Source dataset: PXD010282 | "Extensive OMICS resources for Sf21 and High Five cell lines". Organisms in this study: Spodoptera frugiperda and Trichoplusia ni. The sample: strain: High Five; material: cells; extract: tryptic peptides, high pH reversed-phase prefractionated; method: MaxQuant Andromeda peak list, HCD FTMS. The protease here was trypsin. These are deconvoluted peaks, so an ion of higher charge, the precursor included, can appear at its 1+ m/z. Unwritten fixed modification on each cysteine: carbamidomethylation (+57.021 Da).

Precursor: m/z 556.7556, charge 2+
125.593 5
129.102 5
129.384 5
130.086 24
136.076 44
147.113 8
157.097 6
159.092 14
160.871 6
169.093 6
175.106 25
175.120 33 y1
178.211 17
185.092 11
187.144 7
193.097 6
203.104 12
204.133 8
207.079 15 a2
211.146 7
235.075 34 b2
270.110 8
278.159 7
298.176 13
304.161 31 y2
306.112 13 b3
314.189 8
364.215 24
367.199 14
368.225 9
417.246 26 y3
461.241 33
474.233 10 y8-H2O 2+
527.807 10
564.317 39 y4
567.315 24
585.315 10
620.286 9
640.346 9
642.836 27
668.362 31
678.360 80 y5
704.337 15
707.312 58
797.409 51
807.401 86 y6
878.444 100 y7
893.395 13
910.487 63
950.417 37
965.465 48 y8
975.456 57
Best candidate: M[Oxidation]SAENFLER (confident, 99%)
Modified residues: oxidation on M1 | Monoisotopic mass: 1111.4968 Da | Error: -0.1 ppm | Matched intensity: 41% | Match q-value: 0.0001 | Neutral mass: 1111.497 Da | Order not fixed by the main ion series: none